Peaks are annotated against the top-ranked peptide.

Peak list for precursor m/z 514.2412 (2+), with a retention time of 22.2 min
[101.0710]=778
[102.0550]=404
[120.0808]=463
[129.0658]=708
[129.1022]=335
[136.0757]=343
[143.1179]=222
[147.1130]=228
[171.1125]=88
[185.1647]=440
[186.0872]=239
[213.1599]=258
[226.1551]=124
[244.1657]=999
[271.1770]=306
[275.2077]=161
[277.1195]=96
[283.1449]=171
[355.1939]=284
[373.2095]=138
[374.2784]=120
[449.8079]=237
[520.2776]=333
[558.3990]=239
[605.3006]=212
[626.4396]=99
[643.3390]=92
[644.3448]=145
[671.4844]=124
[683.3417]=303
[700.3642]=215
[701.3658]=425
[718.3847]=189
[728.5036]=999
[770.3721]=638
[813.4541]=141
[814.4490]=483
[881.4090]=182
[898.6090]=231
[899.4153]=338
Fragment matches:
147.11: y1 +K
244.17: y2 +P
373.21: y3 +E
520.28: y4 +F
683.34: y5 +Y
770.37: y6 +S
899.42: y7 +E
129.07: b2 +GA
129.10: y1-H2O
226.16: y2-H2O
355.19: y3-H2O
881.41: y7-H2O
101.07: a2
277.12: internal FE
102.06: immonium E
120.08: immonium F
136.08: immonium Y
Call: GAESYFEPK
How sure: very strong, 99%
Formula: C47H66N10O16 | Theoretical neutral mass: 1026.4658 Da | Mass error: +2.0 ppm | Intensity explained: 53% | Bond coverage: 7 of 8 | Protein match: 4-hydroxyphenylpyruvate dioxygenase (Celly_1077, F0REV1) | Protein positions: 121-129 | Taxon: Cellulophaga lytica | Neutral mass: 1026.468 Da | Residues whose order the peaks leave open: G1-A2
Probable second peptide in the scan: GAGLGLAIVKK (2+), giving b3 186.09, y2 275.21, y3 374.28, y5 558.40, y6 671.48, y7 728.50, y9 898.61

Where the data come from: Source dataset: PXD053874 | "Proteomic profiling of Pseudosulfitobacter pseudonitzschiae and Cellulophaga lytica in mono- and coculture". The study's record names Cellulophaga lytica and Pseudosulfitobacter pseudonitzschiae. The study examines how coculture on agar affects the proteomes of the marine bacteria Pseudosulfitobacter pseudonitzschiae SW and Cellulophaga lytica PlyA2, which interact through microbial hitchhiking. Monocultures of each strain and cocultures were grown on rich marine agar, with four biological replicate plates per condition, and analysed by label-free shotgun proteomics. Experimental condition: material: cells from agar colonies; medium: RMAR agar (1.2% agar). Cleaved with trypsin. Spectra were acquired by HCD fragmentation; the instrument was Orbitrap Exploris 480.